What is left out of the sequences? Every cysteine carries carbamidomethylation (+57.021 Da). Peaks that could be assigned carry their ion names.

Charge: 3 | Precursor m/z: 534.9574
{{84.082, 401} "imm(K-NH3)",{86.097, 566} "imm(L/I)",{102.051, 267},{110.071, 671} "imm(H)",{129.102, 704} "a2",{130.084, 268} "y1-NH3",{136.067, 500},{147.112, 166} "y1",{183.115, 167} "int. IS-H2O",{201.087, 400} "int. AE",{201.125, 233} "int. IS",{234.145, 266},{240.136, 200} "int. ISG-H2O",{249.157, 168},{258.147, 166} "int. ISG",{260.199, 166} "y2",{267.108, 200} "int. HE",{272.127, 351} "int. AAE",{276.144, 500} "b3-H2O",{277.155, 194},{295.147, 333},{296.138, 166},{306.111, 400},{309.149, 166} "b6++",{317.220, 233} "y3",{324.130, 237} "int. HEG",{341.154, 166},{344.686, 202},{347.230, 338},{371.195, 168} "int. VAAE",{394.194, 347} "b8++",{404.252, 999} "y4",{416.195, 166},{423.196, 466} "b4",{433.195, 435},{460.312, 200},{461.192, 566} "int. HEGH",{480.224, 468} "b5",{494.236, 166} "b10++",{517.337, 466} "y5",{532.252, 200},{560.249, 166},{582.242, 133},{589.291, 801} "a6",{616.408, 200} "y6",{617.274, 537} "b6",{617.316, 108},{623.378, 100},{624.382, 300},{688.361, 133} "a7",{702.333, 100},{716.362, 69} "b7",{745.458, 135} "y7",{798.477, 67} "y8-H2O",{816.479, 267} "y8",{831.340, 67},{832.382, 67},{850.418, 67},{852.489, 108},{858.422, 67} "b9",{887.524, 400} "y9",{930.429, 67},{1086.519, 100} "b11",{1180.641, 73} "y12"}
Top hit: GVHEGHVAAEVISGLK
Certainty: secure, 99%
PTMs: none; Monoisotopic mass: 1601.8526 Da; Intensity explained: 70%; Neutral mass: 1601.850 Da; Order taken from the database: G1-E4

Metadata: The sample was digested using trypsin.